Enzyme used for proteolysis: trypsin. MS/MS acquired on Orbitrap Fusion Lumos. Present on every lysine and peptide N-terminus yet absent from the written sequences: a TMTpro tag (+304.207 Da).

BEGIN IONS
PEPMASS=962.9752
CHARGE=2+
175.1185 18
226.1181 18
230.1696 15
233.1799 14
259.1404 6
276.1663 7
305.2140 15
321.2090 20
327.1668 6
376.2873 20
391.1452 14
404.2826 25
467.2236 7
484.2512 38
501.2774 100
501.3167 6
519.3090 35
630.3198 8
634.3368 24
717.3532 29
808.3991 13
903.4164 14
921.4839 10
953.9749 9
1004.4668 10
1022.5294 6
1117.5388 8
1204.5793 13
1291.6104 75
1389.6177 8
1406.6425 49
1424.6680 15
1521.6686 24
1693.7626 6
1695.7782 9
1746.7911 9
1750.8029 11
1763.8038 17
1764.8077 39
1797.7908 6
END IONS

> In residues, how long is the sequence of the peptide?
Peptide length = 15 residues.

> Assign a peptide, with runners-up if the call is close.
VDN[+0.9840]SSLTGESEPQTR
Match probability: 0.99

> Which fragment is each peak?
501.28 y4
1291.61 y12
1406.64 y13
484.25 y4-NH3
519.31 b2
717.35 y6
404.28 b1
634.34 b3
1521.67 y14
376.29 a1
175.12 y1
226.12 int PQ
305.21 intact tag
1424.67 b11
903.42 y8
808.40 b5
1204.58 y11
1004.47 y9
921.48 b6
953.97 p-H2O^2+
630.32 y5
1389.62 y13-NH3
1117.54 y10
276.17 y2
259.14 y2-NH3
327.17 int PQT
1022.53 b7

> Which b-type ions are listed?
b1, b2, b3, b5, b6, b7 and b11.

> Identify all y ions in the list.
y1, y2, y4, y5, y6, y8, y9, y10, y11, y12, y13 and y14.

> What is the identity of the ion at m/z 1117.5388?
The peak at m/z 1117.5388 is assigned to y10, which represents the last 10 residues (LTGESEPQTR), charge 1+.